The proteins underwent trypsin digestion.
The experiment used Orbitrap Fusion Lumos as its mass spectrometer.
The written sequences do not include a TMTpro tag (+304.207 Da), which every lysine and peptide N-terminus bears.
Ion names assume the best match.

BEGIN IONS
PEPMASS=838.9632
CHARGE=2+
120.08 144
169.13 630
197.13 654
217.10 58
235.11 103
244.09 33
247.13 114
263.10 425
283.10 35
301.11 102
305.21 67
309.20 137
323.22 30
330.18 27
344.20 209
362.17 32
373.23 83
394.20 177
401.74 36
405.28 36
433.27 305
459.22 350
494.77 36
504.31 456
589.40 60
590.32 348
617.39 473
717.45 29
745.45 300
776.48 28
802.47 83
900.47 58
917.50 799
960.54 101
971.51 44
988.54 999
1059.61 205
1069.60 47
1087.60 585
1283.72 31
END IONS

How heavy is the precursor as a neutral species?
1675.912 Da, from (m/z − 1.00728) × 2.

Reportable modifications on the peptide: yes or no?
No, none to report.

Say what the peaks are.
988.54	b7
917.50	b6
197.13	VP internal
169.13	VP-CO internal
1087.60	b8
617.39	b3
504.31	b2
263.10	FD internal
459.22	PVFD internal
590.32	y5
433.27	b1
745.45	b4
344.20	PVF internal
1059.61	a8
394.20	y3
120.08	F immonium
247.13	y2
235.11	FD-CO internal
301.11	QGD internal
960.54	a7
802.47	b5
305.21	tag ion
589.40	a3
900.47	b6-NH3
1069.60	b8-H2O
971.51	b7-NH3
405.28	a1
244.09	GDA internal
362.17	VFD internal
1283.72	b10
717.45	a4

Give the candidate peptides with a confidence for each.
{"QALQGDAVPVFDL": "confident, 99%"}

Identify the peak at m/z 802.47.
The ion at m/z 802.47 is b5, corresponding to the first 5 residues (QALQG), charge 1+.

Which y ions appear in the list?
y2, y3 and y5.

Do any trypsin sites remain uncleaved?
It has none.